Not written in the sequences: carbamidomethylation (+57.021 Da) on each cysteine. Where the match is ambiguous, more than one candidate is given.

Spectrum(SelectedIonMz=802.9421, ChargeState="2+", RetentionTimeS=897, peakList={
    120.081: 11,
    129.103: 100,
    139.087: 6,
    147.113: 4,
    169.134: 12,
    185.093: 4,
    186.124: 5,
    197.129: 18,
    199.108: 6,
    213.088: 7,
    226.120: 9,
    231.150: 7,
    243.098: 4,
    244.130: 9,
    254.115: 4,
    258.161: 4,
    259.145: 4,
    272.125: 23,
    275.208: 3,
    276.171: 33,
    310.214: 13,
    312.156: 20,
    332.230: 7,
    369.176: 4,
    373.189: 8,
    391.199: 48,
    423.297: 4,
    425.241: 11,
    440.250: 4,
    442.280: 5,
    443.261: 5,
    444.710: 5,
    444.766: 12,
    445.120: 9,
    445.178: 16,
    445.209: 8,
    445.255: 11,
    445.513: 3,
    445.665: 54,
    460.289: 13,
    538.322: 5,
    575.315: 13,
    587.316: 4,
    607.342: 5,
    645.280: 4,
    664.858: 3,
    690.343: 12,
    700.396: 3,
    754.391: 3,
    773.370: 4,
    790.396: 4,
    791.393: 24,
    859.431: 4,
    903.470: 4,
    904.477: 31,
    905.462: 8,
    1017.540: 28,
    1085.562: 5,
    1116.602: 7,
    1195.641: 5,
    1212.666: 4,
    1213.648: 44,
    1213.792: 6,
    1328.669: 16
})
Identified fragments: y1-H2O 129.10, b3 391.20, b2 276.17, y8 904.48, y7 791.39, int(DPV) 312.16, int(PVL) 310.21, y4 460.29, y5 575.32, y6 690.34, imm(F) 120.08, int(DPVL) 425.24, b3-H2O 373.19, y3 332.23, y4-H2O 442.28, y4-NH3 443.26, y11^2 607.34, int(PVLL) 423.30, y1 147.11, b2-NH3 259.15, int(KDPV) 440.25, b2-H2O 258.16, y7-H2O 773.37, b5 587.32, b6 700.40, y2 275.21, y12^2 664.86
Top candidate: FKDPVLLTDN(+0.98)QGKK isolated at M+1
Confidence in the match: 90%
Calculated mass: 1602.8617 Da
Share of listed intensity explained: 51%
Cleavages seen: 11 of 13
Source protein: rRNA N-glycosylase (LOC111023563, A0A6J1DRD7)
Location: 237-250
Measured neutral mass: 1603.870 Da (M+1 peak)
Order not shown by the fragments: F1-K2, P4-V5

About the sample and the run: Sample species: Momordica cochinchinensis. Conditions of this sample: material: seed; extract: purified legumain fraction, SDS-PAGE gel band. The protein sample was treated with trypsin for digestion. Mass spectrometer: LTQ Orbitrap Elite. Fragmentation method: HCD.